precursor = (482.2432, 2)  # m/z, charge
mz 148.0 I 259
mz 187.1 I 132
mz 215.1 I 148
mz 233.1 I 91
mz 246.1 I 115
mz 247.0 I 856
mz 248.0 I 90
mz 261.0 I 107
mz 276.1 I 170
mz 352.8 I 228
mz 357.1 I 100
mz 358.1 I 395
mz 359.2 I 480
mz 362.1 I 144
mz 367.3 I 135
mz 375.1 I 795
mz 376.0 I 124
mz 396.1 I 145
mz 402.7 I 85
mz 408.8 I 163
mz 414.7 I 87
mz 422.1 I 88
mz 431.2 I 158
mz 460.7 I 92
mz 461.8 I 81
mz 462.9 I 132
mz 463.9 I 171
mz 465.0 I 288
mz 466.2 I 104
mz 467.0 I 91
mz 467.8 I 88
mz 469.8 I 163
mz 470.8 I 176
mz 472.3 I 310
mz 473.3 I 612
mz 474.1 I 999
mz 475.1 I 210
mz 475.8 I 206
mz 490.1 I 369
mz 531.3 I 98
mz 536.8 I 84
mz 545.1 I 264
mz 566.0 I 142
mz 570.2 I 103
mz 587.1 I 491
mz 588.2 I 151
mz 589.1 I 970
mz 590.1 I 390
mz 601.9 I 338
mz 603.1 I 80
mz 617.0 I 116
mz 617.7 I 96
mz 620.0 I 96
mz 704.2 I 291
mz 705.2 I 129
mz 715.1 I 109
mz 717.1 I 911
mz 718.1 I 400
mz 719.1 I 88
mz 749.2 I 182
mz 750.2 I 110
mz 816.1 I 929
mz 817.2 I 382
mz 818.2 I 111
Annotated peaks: 148.0 y1 +E | 247.0 y2 +V | 375.1 y3 +Q | 474.1 y4 +V | 601.9 y5 +Q | 749.2 y6 +F | 215.1 b2 +DV | 362.1 b3 +F | 490.1 b4 +Q | 589.1 b5 +V | 717.1 b6 +Q | 816.1 b7 +V | 187.1 a2 | 473.3 p-H2O++ | 376.0 y3 isotope | 475.1 y4 isotope | 590.1 b5 isotope | 603.1 y5 isotope | 718.1 b6 isotope | 750.2 y6 isotope | 817.2 b7 isotope
Call: DVFQVQVE
ID confidence: 0.99
Mods: none
Elemental formula: C43H66N10O15
Monoisotopic mass: 962.4709 Da
Error: +1.0 ppm
Bonds covered: 6 of 7
Neutral mass: 962.472 Da
Stretches of unproven order: D1-V2

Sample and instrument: Proteolytic enzyme: trypsin. How were the ions fragmented? By CID. Fragment masses are of low resolution, good to about 0.5 m/z.